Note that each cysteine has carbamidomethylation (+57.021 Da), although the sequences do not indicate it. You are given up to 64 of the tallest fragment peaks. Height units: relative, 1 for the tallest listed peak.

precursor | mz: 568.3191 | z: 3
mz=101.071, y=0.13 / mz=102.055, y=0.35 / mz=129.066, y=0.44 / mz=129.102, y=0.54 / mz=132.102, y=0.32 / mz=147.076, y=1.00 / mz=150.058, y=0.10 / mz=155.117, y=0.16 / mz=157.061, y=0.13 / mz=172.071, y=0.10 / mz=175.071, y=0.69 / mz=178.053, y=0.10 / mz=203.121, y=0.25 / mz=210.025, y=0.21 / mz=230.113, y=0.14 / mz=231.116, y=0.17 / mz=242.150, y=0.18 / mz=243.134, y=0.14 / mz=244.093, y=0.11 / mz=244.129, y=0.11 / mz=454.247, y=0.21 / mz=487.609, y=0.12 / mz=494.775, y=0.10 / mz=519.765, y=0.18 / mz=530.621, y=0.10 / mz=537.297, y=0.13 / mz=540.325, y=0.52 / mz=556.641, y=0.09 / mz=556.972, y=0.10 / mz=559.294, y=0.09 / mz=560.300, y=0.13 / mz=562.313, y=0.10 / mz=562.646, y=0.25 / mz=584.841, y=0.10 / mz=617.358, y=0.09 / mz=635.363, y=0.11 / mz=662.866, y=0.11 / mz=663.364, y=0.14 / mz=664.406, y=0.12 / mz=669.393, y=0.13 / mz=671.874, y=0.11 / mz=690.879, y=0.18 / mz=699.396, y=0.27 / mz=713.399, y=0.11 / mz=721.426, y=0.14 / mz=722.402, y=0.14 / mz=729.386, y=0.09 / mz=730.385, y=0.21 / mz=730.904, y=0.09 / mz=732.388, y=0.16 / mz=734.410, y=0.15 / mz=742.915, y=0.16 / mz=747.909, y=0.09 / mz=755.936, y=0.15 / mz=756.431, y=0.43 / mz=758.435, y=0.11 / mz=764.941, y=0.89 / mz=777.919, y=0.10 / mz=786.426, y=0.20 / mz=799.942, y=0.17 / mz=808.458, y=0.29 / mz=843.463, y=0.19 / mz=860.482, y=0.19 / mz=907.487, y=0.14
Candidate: SSSNVRVIKDKQTQL
Match confidence: 99%
Elemental formula: C71H127N23O25 | Calculated mass: 1701.9373 Da | Intensity explained: 55% | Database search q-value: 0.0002 | Protein: RNA-binding protein 10 (RBM10, P98175) | Observed mass: 1701.935 Da | Residues whose order the peaks leave open: V5-V7, K11-Q12
Assigned peaks: 132.102 y1; 617.358 y5; 732.388 y6; 860.482 y7; 664.406 y11++; 721.426 y12++; 764.941 y13++; 808.458 y14++; 175.071 b2; 730.385 b7; 843.463 b8; 671.874 b12++; 722.402 b13++; 786.426 b14++; 242.150 y2-H2O; 243.134 y2-NH3; 755.936 y13-H2O++; 756.431 y13-NH3++; 799.942 y14-NH3++; 157.061 b2-H2O; 244.093 b3-H2O; 662.866 b12-H2O++; 663.364 b12-NH3++; 713.399 b13-H2O++; 777.919 b14-NH3++; 147.076 a2; 562.313 precursor-H2O+++; 562.646 precursor-NH3+++; 230.113 QT internal; 244.129 KD internal; 101.071 Q immonium

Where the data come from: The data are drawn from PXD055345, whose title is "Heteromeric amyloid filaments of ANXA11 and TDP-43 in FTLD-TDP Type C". Species sampled: Homo sapiens. Sample conditions: material: prefrontal cortex, sarkosyl-insoluble filament extract; clinical group: FTLD-TDP type C; extract: sarkosyl-insoluble, chymotrypsin digest; fraction: 2. Digested with chymotrypsin. Recorded with HCD fragmentation (instrument: Q Exactive Plus).